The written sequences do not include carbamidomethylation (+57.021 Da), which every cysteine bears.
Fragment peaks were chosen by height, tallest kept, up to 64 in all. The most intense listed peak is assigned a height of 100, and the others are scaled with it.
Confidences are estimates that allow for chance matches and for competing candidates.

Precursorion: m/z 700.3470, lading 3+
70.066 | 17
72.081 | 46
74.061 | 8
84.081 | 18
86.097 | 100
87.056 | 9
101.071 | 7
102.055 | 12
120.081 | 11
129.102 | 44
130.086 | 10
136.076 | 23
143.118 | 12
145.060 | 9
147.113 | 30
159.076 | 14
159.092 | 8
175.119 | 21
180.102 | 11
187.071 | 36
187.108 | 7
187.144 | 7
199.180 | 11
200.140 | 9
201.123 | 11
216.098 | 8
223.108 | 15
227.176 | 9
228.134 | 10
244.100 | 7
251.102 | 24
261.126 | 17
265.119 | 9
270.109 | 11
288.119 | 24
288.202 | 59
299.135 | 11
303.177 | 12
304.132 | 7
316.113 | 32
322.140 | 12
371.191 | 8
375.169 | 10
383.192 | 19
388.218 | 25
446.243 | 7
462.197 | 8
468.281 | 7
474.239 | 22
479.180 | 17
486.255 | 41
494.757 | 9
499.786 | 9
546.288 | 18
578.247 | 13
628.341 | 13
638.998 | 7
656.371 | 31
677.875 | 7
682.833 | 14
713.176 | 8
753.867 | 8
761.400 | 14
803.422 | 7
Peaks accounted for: 175.119 y1; 288.202 y2; 546.288 y4; 803.422 y6; 494.757 y8++; 761.400 y12++; 187.071 b2; 316.113 b3; 479.180 b4; 578.247 b5; 656.371 y5-H2O; 159.076 a2; 288.119 a3; 200.140 int(LN-CO); 228.134 int(LN); 72.081 imm. V; 84.081 imm. K-NH3; 86.097 imm. L/I; 87.056 imm. N; 102.055 imm. E; 136.076 imm. Y
Best candidate: ADEYVKEYLNAEKEEIR
Confidence: 0.99
Runners-up: none in contention
Modifications: none; Molecular formula: C92H143N23O33; Calculated monoisotopic mass: 2098.0219 Da; Error: -1.3 ppm; Share of listed intensity explained: 48%; Bond coverage: 9 of 16; Observed mass: 2098.019 Da

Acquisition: The sample was obtained from Cryptococcus neoformans VNI. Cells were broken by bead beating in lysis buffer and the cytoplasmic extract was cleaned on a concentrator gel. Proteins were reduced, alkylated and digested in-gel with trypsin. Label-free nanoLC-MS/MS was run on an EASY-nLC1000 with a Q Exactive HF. Recorded for this sample: strain: clinical isolate 2807 (VNI); material: cytoplasmic protein extract of yeast cells; medium: minimal medium. Enzyme: trypsin. Mass spectrometer used: Q Exactive HF.